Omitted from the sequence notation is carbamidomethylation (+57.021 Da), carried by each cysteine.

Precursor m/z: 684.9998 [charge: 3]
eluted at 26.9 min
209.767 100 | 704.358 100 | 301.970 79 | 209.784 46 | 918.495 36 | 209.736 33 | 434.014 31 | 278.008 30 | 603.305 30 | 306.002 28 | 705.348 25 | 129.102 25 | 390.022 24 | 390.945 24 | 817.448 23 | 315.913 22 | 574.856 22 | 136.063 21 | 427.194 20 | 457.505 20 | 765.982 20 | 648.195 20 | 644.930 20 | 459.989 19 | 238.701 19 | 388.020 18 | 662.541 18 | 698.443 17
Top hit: KKEENEETM(ox)TLTAEQQK - fairly confident, 90%
Elemental formula: C83H141N23O35S
Precursor mass error: +4.6 ppm
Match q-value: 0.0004
Observed mass: 2051.978 Da
Residues the ladder does not order: E3-M9, A13-K17
Ions assigned: 704.358 = y6 | 918.495 = y8 | 603.305 = y5 | 129.102 = b2++ | 817.448 = y7

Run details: Derived from Arabidopsis thaliana. The sample: strain: Columbia-0; genotype: wild type. Proteins were proteolysed with trypsin. Spectra were recorded on Q Exactive HF using HCD fragmentation.